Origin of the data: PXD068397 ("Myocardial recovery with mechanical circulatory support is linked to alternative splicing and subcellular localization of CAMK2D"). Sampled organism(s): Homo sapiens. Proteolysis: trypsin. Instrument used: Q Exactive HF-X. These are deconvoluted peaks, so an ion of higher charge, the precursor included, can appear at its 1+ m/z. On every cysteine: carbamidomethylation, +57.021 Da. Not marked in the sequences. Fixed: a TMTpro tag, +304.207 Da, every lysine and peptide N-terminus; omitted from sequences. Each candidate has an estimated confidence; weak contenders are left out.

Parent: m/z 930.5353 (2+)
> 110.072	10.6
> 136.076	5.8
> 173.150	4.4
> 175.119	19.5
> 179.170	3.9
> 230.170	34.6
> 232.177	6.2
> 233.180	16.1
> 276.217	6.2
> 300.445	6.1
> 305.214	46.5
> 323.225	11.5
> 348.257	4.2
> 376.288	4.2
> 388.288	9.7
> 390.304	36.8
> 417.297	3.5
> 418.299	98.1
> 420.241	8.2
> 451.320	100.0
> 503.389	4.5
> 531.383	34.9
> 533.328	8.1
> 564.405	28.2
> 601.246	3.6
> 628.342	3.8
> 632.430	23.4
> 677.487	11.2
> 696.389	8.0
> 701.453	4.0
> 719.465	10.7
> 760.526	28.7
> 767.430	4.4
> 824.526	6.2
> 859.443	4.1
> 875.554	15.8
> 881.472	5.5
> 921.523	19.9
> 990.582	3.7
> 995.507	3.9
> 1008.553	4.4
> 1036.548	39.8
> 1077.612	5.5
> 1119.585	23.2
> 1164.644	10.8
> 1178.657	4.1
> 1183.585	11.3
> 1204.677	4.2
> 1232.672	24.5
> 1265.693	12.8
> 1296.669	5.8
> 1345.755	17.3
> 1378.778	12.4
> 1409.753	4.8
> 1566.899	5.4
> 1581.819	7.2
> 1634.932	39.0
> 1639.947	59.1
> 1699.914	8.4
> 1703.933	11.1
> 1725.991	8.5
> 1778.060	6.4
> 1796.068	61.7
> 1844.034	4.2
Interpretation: ILTSSDDM[Oxidation]LIK
Match confidence: 99%
PTMs: oxidation on M8; Molecular formula: C69[13C]14H144N14[15N]4O26S; Calculated mass: 1859.0571 Da; Precursor mass error: -0.6 ppm; Intensity explained: 61%; Bond coverage: 9 of 10; Peptide ends: one end was not made by the enzyme; Stretches of unproven order: S5-D6
Assignments:
- whole tag, 305.214
- a1, 390.304
- b1, 418.299
- y1, 451.320
- a2, 503.389
- b2, 531.383
- y2, 564.405
- b3, 632.430
- y3, 677.487
- b4-H2O, 701.453
- b4, 719.465
- y4-CH4SO, 760.526
- y4, 824.526
- y5-CH4SO, 875.554
- b6, 921.523
- y6-CH4SO, 990.582
- a7, 1008.553
- b7, 1036.548
- y7-CH4SO, 1077.612
- b8-CH4SO, 1119.585
- y8-CH4SO, 1164.644
- b8, 1183.585
- b9-CH4SO, 1232.672
- y9-CH4SO, 1265.693
- b9, 1296.669
- b10-CH4SO, 1345.755
- y10-CH4SO, 1378.778
- b10, 1409.753